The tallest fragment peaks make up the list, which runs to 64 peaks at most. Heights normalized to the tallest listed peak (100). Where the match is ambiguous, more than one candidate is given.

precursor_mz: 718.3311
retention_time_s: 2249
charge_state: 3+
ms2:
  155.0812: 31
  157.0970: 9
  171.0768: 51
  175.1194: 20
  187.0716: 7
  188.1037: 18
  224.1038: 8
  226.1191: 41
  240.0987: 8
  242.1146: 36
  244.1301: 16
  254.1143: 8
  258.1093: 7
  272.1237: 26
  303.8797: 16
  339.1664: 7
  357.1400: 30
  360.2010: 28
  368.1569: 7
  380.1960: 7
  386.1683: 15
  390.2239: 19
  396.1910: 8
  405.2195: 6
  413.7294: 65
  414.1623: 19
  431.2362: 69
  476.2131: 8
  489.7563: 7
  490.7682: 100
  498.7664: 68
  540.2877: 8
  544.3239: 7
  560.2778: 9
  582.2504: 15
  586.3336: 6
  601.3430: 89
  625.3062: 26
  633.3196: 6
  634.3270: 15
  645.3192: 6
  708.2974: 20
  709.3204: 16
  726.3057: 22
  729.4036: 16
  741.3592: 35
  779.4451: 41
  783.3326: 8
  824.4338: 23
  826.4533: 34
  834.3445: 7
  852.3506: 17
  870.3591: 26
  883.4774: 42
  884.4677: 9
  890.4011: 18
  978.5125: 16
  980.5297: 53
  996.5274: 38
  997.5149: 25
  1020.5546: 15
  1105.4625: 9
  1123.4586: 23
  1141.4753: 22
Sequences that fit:
#1 GSP[Oxidation]GADGP[Oxidation]AGSP[Oxidation]GTP[Oxidation]GPQGIAGQR - low, 50%
#2 other - low, 50%
Measured neutral mass: 2151.971 Da
Fragment assignments:
601.3430	y6+
431.2362	y4+
498.7664	y10++
413.7294	y8++
883.4774	y9+
996.5274	y10+
242.1146	int. P[Oxidation]GA
826.4533	y8+
357.1400	int. P[Oxidation]GAD
360.2010	y3+
272.1237	int. P[Oxidation]GT
175.1194	y1+
414.1623	int. P[Oxidation]GADG
729.4036	y7+
634.3270	y13++
386.1683	b5+
254.1143	int. P[Oxidation]GT-H2O
540.2877	y11-H2O++
240.0987	b3-H2O+
396.1910	int. P[Oxidation]GPQ
368.1569	b5-H2O+
544.3239	y5+
258.1093	b3+
405.2195	y8-NH3++

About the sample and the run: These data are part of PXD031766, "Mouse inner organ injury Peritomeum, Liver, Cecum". Species sampled: Mus musculus. Sample conditions: strain: C57BL/6J; genotype: wild type; material: peritoneum; site: distant wound; treatment: surface matrix labeling with NHS-biotin and distant injury; time: 24 hours post injury; extract: streptavidin pulldown of biotin-labeled matrix. The enzyme used for digestion was trypsin. Which instrument and fragmentation? Q Exactive HF and HCD.